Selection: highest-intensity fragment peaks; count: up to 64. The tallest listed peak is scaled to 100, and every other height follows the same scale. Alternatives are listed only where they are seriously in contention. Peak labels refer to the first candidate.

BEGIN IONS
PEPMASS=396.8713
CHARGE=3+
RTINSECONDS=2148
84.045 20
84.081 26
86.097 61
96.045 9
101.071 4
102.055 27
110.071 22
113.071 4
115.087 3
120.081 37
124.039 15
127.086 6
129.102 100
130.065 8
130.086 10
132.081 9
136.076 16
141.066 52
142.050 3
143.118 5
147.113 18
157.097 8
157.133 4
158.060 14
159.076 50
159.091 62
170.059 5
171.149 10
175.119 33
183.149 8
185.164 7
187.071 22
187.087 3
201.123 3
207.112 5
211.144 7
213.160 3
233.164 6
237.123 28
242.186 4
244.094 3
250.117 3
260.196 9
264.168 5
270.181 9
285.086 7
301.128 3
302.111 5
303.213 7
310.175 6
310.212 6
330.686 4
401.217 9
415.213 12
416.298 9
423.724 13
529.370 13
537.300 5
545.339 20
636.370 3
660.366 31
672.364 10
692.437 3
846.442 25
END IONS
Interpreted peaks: 159.091 (immonium W), 86.097 (immonium L/I), 159.076 (a2), 175.119 (y1), 660.366 (y5), 102.055 (immonium E), 84.081 (immonium K-NH3), 846.442 (y6), 187.071 (b2), 545.339 (y4), 84.045 (immonium E-H2O), 423.724 (y6 2+), 415.213 (y6-NH3 2+), 416.298 (y3), 303.213 (y2), 264.168 (y4-H2O 2+), 330.686 (y5 2+), 244.094 (b3)
Leading candidate: GEGVWDELKR - 0.99
Mods: none
Molecular formula: C52H81N15O17
Calculated monoisotopic mass: 1187.5935 Da
Precursor error: -1.2 ppm
Share of listed intensity explained: 45%
Bond coverage: 8 of 9

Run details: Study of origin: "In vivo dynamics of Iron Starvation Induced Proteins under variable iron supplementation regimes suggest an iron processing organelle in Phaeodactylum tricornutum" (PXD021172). The origin of the sample is Phaeodactylum tricornutum. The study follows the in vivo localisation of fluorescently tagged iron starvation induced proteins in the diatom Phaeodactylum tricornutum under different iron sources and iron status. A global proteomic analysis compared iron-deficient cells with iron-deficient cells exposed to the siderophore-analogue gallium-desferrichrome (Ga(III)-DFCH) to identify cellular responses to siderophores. Recorded for this sample: material: cells. Digestion enzyme: trypsin. Note that the instrument was Q Exactive Plus.